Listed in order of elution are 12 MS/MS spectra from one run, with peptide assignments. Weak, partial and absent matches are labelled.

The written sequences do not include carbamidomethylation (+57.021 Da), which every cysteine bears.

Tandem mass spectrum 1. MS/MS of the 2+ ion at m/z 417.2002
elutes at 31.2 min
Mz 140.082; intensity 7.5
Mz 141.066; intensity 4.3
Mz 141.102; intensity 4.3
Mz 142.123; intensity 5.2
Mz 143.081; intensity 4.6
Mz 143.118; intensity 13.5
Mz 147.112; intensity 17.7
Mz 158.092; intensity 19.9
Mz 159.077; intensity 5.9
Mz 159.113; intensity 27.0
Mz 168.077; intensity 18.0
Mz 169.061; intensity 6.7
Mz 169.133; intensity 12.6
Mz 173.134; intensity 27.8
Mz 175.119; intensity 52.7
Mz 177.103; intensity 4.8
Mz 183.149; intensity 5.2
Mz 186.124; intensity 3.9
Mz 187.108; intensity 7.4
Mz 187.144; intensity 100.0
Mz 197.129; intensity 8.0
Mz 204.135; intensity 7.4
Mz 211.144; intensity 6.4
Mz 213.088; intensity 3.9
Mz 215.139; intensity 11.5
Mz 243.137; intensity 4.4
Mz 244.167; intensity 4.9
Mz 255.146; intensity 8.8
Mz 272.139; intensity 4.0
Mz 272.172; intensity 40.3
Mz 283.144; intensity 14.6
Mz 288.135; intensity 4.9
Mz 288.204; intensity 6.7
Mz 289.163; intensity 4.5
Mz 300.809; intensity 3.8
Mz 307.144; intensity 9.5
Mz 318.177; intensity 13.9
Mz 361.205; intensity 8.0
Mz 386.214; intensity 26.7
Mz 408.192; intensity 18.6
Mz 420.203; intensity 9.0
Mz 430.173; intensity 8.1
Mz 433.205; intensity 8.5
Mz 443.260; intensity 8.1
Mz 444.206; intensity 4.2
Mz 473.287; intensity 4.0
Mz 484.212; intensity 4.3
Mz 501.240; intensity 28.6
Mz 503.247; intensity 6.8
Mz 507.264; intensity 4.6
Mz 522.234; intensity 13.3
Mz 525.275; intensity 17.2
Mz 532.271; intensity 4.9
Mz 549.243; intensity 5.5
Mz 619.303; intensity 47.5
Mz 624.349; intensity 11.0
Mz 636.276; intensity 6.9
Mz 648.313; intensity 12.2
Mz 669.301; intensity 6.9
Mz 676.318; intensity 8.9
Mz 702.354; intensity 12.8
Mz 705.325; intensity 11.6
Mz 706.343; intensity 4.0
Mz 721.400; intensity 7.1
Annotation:
- y1 +R, 175.12
- y2 +P, 272.17
- y3 +N, 386.21
- y4 +D, 501.24
- y5 +F, 648.31
- y6 +G, 705.33
- y2-NH3, 255.15
- y4-NH3, 484.21
- b2-H2O, 168.08
- b2-NH3, 169.06
- b4-H2O, 430.17
- a2, 158.09
- precursor-H2O++, 408.19
Interpretation: QGFDNPR
Conf.: very high, 98%

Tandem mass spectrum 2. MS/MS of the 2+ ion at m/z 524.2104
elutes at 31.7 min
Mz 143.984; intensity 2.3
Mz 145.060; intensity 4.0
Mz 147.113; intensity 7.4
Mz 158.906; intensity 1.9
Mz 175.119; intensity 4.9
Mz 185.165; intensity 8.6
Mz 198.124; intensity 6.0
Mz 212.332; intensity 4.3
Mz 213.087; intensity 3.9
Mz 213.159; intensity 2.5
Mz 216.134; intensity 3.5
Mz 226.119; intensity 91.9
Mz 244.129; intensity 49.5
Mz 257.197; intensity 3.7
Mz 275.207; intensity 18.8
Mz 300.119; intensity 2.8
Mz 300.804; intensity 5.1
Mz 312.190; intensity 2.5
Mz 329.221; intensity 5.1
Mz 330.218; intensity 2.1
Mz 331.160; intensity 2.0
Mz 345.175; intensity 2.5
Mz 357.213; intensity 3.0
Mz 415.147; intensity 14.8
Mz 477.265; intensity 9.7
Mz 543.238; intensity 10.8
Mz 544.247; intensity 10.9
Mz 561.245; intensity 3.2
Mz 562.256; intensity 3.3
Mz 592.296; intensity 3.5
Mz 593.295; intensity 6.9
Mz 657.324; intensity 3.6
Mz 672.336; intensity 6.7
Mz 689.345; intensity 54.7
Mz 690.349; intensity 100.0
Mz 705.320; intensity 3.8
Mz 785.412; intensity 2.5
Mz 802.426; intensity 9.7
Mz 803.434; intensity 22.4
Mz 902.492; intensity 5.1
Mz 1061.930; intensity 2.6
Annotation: nothing assigned
Interpretation: no confident match
Part of the spectrum fits: GSVLPDSDKK [z=2] - b2 145.06, y1 147.11, b3 244.13, y2 275.21, b4 357.21, y4 477.27, y5 592.30, y6 689.35, y7 802.43

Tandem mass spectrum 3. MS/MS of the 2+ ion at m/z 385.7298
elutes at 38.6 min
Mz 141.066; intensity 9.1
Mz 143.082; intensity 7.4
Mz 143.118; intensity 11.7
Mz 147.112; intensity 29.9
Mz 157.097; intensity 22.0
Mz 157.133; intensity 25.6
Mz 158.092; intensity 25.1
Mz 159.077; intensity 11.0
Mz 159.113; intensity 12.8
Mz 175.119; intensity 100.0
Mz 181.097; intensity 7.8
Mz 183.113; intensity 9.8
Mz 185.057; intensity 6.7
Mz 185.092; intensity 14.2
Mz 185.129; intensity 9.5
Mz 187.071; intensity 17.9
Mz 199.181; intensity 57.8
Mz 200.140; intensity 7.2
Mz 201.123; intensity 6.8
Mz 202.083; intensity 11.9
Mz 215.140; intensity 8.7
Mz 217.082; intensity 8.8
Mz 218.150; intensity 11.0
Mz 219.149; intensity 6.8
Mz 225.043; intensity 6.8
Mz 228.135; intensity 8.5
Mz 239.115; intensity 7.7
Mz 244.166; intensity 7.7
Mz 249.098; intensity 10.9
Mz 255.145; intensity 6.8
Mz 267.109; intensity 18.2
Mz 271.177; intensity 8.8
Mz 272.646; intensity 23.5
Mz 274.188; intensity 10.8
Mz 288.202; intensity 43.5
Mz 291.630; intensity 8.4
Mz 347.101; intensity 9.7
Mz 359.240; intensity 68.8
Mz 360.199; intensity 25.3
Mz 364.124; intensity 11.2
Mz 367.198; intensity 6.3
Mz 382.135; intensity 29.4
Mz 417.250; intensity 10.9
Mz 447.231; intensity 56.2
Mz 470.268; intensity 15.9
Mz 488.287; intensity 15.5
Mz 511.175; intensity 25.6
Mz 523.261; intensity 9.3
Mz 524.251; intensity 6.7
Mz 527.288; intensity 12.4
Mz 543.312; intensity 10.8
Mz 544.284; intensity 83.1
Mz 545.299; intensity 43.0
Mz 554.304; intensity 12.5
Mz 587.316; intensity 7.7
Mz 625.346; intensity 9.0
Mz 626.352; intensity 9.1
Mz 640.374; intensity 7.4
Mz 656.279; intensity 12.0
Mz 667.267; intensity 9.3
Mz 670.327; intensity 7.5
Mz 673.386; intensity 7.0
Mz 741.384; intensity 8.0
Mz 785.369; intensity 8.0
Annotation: nothing assigned
Interpretation: unassigned

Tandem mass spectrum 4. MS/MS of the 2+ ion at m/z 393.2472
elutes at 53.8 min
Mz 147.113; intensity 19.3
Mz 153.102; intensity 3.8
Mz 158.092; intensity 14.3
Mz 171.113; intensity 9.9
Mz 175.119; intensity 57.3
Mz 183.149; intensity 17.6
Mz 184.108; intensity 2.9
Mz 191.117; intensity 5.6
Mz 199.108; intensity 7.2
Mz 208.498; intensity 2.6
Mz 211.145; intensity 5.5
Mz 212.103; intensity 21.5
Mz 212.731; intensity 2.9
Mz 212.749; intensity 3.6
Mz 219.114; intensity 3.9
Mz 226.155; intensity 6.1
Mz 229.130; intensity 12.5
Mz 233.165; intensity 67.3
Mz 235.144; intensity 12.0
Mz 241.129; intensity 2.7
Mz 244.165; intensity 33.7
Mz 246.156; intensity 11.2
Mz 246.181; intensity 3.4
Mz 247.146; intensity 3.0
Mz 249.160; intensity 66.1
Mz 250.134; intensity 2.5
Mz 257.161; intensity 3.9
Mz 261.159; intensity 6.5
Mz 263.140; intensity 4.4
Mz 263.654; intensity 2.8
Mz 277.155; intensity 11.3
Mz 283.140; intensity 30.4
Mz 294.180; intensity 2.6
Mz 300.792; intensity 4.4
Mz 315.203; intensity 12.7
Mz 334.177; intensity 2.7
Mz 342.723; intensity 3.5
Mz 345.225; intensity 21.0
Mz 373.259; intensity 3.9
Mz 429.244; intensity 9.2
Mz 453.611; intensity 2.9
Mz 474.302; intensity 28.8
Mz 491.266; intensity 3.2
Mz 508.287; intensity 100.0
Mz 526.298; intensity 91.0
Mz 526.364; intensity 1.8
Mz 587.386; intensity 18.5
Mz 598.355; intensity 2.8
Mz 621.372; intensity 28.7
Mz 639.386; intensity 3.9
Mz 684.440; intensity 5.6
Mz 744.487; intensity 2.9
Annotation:
- y1 +R, 175.12
- y3 +VV, 373.26
- y4 +T, 474.30
- y5 +I, 587.39
- y6 +P, 684.44
- y6++, 342.72
- b2 +TP, 199.11
- y1-NH3, 158.09
- y2-NH3, 257.16
- b3-H2O, 294.18
- a2, 171.11
Interpretation: TPITVVR
Conf.: high, 85%

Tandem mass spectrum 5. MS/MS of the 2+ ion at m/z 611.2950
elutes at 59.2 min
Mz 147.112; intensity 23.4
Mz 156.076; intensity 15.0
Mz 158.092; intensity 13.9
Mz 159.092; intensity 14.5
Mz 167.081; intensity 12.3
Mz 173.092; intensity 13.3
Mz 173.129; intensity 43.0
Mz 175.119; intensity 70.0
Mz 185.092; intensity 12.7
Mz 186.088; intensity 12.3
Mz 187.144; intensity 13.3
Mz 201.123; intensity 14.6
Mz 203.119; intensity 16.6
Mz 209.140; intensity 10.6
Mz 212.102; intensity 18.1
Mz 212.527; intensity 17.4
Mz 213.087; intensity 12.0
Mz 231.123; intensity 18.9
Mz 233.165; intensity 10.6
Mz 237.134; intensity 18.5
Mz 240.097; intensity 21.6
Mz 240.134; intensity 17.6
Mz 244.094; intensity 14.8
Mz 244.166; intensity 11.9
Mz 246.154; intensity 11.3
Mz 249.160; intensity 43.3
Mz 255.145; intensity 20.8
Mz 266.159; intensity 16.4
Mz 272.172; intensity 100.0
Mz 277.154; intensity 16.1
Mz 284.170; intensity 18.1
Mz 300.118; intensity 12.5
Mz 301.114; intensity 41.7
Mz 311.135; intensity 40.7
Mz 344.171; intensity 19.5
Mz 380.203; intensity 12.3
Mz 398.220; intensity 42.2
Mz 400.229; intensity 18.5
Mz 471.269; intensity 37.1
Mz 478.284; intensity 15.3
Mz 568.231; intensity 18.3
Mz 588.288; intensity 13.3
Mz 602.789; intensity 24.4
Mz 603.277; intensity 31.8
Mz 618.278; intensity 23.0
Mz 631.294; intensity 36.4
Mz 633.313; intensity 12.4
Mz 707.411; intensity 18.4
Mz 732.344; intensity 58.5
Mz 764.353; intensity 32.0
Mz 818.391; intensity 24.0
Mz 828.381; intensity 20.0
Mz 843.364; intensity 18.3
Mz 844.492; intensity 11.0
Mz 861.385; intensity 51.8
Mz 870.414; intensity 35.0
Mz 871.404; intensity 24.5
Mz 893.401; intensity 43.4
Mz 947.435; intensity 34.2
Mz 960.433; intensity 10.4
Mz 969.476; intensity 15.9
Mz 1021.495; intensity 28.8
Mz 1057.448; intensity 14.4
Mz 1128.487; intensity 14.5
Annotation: nothing assigned
Interpretation: unidentified

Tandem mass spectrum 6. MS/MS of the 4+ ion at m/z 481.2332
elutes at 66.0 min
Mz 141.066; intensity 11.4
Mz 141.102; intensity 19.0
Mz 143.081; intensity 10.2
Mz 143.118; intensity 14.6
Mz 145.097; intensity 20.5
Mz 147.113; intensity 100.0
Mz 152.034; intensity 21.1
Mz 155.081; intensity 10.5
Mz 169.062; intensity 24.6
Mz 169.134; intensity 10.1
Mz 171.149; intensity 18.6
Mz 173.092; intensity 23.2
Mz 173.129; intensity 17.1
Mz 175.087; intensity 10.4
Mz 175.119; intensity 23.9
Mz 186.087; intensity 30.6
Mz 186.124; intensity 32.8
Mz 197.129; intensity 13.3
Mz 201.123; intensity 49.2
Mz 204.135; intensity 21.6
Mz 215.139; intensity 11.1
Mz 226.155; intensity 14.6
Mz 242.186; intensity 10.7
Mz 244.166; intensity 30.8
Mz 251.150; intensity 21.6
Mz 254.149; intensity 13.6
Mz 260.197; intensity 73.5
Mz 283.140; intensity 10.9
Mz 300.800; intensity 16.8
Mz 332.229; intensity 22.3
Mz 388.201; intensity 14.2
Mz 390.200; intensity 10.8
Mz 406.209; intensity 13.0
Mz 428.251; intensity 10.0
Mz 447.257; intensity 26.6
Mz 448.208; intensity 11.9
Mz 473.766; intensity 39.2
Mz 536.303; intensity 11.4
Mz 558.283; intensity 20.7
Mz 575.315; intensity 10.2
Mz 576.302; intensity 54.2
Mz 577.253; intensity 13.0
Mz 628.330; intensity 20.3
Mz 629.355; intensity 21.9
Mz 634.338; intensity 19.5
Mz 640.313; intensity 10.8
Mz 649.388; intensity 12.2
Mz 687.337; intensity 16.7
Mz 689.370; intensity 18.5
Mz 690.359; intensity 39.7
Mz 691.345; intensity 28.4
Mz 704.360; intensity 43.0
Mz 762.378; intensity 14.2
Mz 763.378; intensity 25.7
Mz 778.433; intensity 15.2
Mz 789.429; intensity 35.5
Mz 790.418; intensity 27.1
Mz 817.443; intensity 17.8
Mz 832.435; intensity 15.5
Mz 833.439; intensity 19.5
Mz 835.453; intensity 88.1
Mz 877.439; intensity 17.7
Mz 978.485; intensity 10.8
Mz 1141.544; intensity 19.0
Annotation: nothing assigned
Interpretation: no confident match

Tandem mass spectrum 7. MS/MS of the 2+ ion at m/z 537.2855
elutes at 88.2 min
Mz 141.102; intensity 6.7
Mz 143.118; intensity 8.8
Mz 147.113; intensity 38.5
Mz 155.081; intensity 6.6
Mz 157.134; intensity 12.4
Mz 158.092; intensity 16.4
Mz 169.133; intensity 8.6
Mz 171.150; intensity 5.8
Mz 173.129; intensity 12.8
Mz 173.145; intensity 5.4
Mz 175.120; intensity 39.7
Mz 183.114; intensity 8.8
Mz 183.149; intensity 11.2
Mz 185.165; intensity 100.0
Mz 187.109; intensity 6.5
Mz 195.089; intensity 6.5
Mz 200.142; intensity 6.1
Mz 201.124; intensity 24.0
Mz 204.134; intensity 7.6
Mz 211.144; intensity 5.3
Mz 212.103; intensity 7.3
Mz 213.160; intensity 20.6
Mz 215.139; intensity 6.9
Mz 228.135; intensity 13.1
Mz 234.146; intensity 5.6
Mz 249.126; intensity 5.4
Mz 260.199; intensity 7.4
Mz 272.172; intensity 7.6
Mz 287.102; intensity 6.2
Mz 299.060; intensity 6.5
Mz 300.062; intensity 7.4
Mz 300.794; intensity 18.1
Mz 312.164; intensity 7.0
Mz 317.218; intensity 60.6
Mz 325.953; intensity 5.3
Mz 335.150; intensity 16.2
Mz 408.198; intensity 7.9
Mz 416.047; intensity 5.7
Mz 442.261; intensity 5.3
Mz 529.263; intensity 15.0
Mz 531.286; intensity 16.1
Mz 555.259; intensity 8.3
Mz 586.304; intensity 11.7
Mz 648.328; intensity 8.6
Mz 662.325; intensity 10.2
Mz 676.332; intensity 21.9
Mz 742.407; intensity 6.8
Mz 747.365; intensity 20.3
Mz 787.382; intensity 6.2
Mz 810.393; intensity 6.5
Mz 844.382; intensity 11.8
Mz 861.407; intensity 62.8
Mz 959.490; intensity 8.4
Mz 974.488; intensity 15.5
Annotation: nothing assigned
Interpretation: no confident match

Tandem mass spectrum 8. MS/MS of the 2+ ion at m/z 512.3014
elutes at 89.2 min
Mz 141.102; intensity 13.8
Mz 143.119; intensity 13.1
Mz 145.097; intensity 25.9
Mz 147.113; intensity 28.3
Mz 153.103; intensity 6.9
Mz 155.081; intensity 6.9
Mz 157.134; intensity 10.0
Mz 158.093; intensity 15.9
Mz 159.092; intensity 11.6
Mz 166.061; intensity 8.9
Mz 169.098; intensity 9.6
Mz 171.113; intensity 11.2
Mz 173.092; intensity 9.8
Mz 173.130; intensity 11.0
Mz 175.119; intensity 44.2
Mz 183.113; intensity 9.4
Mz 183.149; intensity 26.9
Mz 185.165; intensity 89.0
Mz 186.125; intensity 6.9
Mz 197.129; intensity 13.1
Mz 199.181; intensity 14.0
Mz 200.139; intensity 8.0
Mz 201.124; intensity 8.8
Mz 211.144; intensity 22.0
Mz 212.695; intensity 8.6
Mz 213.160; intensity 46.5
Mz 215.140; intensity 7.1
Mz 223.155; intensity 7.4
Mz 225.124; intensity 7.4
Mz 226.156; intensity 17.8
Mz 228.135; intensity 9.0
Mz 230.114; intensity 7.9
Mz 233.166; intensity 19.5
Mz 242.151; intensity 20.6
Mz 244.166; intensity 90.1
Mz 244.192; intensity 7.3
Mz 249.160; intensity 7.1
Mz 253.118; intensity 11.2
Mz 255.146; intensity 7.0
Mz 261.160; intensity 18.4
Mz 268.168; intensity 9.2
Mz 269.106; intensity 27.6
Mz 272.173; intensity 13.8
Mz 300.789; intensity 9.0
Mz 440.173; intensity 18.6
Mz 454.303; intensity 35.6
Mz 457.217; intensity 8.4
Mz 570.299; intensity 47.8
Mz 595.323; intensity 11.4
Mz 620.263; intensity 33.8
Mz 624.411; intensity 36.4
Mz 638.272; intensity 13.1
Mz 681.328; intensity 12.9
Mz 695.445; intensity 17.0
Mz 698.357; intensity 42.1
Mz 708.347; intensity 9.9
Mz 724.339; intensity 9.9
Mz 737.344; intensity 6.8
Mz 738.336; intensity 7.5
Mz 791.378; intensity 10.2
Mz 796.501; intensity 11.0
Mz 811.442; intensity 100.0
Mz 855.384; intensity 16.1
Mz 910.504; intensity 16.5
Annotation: nothing assigned
Interpretation: unassigned

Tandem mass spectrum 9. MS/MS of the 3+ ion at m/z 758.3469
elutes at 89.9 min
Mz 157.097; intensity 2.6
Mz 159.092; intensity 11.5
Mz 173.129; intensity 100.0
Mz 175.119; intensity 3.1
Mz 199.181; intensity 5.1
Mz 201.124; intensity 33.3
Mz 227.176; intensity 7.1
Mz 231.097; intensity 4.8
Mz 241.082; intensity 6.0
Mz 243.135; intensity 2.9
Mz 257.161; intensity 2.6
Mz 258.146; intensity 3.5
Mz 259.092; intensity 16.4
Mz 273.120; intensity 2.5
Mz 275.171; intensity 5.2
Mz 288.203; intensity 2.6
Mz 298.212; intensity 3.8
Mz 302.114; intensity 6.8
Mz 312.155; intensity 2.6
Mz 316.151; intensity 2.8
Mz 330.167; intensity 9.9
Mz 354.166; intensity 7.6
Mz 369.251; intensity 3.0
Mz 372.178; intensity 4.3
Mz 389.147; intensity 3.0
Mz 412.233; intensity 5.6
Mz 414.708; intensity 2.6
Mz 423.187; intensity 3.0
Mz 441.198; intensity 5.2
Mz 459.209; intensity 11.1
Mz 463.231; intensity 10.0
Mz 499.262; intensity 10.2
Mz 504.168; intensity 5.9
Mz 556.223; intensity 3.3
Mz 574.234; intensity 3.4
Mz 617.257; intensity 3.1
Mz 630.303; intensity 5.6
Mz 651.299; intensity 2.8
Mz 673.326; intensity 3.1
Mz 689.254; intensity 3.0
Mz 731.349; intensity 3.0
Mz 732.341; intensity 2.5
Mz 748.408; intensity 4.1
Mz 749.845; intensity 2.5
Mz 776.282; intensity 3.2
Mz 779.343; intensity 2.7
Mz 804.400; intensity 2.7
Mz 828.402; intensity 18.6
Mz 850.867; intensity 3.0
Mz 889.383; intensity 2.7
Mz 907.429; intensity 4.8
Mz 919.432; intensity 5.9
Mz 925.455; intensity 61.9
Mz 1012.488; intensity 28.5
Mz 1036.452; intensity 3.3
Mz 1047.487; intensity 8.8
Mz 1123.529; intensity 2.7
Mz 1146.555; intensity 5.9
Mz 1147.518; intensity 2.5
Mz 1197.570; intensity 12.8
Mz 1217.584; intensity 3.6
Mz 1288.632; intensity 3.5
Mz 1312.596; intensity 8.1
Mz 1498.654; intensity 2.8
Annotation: nothing assigned
Interpretation: no confident match

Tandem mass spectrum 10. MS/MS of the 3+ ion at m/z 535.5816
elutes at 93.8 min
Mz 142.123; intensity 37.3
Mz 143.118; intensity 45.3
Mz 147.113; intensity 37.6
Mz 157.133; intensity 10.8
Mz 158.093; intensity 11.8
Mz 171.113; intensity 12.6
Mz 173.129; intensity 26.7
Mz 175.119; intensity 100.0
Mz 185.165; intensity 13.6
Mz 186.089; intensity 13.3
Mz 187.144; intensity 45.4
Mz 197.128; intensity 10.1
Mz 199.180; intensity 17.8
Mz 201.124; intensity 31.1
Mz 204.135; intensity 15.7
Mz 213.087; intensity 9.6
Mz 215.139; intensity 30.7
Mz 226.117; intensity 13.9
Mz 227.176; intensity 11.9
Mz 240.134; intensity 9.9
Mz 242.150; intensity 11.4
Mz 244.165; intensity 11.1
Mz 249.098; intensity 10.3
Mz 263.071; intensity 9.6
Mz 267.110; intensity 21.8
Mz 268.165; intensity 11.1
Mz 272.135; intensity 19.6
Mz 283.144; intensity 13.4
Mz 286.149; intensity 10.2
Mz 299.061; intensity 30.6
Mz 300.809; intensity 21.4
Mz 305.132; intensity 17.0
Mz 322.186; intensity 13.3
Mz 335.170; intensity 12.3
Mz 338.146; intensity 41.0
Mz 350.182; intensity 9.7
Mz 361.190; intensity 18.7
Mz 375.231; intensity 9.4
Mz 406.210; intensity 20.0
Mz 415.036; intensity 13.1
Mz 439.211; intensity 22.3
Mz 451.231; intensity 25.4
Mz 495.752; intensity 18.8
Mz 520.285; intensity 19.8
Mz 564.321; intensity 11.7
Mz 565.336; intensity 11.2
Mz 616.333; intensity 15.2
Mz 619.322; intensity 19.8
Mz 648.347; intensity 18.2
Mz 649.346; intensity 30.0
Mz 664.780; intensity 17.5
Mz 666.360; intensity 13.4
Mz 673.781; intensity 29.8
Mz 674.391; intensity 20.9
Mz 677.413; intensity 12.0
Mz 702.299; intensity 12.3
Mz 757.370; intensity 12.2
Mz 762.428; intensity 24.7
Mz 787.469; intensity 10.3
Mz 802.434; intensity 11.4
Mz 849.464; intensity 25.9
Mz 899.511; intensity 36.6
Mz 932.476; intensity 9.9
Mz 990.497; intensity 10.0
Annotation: nothing assigned
Interpretation: unidentified

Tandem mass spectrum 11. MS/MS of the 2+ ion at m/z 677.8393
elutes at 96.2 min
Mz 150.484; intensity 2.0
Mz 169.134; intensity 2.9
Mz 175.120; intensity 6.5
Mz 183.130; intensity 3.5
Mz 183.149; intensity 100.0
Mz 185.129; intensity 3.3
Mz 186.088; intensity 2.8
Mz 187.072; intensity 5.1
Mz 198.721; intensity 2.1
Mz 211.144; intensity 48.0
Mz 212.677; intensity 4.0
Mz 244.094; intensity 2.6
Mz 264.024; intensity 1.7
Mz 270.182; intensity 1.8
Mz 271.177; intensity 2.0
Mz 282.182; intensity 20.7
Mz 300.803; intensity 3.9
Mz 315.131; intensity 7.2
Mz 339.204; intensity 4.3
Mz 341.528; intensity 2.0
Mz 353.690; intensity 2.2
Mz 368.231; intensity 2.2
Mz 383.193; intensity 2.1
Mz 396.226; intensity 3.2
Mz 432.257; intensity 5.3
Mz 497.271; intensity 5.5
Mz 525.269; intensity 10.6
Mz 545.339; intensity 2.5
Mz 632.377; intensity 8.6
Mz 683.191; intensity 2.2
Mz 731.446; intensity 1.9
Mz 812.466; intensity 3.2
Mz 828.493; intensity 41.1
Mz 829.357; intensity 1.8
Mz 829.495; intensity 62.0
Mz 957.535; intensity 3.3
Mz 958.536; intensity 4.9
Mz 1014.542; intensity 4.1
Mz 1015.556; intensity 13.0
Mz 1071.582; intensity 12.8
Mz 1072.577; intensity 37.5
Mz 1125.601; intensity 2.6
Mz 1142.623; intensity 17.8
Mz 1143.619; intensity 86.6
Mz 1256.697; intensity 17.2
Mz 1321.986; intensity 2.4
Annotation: nothing assigned
Interpretation: none found

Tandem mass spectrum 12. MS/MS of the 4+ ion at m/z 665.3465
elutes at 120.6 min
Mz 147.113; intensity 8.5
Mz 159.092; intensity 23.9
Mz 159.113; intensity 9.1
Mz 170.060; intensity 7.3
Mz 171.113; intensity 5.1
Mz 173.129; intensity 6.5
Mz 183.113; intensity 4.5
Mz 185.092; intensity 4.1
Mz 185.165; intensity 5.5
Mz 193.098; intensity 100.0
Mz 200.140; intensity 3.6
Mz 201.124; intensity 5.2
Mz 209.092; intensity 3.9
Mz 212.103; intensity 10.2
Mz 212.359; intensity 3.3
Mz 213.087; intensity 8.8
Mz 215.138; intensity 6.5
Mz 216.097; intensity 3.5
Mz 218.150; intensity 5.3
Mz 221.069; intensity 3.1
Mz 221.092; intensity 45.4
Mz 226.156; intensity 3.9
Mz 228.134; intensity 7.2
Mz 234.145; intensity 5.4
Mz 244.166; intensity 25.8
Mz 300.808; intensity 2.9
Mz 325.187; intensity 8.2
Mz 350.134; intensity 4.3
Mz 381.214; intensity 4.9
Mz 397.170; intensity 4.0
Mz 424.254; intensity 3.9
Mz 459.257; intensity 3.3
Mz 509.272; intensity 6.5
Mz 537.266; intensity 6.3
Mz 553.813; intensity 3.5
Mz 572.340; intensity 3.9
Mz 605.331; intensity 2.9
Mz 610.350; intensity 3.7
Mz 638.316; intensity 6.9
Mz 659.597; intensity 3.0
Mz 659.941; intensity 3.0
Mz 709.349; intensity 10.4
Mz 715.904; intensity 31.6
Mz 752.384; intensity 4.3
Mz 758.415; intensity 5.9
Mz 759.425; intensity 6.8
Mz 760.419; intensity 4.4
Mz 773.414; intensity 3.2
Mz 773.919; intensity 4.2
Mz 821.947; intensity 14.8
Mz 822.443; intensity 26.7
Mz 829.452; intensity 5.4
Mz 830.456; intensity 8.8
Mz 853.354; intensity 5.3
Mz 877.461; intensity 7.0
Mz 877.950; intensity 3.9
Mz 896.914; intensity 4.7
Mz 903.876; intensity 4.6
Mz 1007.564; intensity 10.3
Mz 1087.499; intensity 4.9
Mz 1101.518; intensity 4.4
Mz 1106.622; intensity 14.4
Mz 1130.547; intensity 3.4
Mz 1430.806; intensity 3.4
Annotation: nothing assigned
Interpretation: no peptide assigned

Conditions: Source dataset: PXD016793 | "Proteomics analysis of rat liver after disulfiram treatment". Material from Rattus norvegicus was analysed. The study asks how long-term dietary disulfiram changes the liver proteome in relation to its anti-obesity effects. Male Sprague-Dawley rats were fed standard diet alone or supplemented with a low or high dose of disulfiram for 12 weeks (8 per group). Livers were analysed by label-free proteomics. Digestion was done with trypsin. Fragment spectra were generated by HCD and measured on Q Exactive.